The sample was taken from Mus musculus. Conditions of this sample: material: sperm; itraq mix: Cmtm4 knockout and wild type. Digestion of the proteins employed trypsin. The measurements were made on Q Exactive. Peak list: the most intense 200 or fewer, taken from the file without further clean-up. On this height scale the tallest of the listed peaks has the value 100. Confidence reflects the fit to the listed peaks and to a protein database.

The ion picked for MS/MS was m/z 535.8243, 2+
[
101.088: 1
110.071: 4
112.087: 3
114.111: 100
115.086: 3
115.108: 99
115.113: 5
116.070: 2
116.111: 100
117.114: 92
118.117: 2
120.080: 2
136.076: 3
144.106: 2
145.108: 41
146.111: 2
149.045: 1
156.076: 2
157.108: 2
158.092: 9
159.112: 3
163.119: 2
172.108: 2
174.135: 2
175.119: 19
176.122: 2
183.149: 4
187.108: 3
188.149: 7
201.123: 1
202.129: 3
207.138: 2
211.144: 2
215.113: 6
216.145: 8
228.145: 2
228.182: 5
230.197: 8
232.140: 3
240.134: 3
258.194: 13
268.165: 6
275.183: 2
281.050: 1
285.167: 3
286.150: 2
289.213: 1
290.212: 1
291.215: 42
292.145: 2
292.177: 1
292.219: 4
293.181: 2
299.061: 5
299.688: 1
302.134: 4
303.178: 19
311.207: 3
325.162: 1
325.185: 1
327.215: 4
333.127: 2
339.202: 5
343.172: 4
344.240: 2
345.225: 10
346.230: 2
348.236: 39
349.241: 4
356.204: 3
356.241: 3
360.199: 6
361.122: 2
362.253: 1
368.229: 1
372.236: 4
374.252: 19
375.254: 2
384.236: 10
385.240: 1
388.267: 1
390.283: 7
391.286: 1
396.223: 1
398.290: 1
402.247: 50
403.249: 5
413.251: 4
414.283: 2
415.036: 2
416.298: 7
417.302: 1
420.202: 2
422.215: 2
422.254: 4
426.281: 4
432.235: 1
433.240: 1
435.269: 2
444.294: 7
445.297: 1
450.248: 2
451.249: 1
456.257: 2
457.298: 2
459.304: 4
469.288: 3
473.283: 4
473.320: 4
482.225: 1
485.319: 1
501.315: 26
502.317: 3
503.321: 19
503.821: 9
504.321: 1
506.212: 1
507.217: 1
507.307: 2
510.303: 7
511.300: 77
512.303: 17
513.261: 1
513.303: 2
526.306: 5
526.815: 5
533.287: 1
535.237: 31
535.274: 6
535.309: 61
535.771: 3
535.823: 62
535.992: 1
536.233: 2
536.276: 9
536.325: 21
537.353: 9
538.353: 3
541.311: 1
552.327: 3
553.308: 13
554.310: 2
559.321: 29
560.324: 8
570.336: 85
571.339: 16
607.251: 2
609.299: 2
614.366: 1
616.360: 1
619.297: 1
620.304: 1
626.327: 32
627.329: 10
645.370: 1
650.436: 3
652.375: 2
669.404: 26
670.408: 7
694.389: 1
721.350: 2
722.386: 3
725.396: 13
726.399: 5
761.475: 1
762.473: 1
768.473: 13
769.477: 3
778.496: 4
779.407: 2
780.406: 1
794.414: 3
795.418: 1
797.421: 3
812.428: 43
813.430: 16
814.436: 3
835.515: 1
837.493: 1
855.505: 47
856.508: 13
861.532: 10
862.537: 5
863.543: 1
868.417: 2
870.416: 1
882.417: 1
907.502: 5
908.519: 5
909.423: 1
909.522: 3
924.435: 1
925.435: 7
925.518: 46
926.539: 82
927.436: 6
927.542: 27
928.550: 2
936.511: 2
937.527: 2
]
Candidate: [iTRAQ4plex]-ASVVPLGAGR - 99%
Modifications: an iTRAQ 4-plex tag on the N-terminus
Formula: C44[13C]3H83N14[15N]O13
Monoisotopic mass: 1069.6366 Da
Precursor mass error: -2.4 ppm
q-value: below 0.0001
Species: Mus musculus
Observed mass: 1069.634 Da
Order not shown by the fragments: none
Peaks accounted for: 112.087 imm R-NH3, 114.111 reporter, 115.108 reporter, 115.113 reporter, 116.111 reporter, 117.114 reporter, 118.117 reporter isotope, 145.108 tag ion, 146.111 tag ion isotope, 157.108 y1-H2O, 158.092 y1-NH3, 175.119 y1, 176.122 y1 isotope, 188.149 a1, 215.113 y2-NH3, 216.145 b1, 232.140 y2, 268.165 internal-PLG, 275.183 a2, 285.167 b2-H2O, 286.150 y3-NH3, 303.178 b2, 339.202 internal-PLGA, 343.172 y4-NH3, 360.199 y4, 374.252 a3, 375.254 a3 isotope, 384.236 b3-H2O, 385.240 b3-H2O isotope, 396.223 internal-PLGAG, 402.247 b3, 403.249 b3 isotope, 456.257 y5-NH3, 473.283 y5, 473.320 a4, 501.315 b4, 502.317 b4 isotope, 526.815 prec-H2O++, 535.823 prec++, 553.308 y6-NH3, 554.310 y6-NH3 isotope, 570.336 y6, 571.339 y6 isotope, 652.375 y7-NH3, 669.404 y7, 670.408 y7 isotope, 768.473 b7, 769.477 b7 isotope, 837.493 y9-H2O, 855.505 y9, 856.508 y9 isotope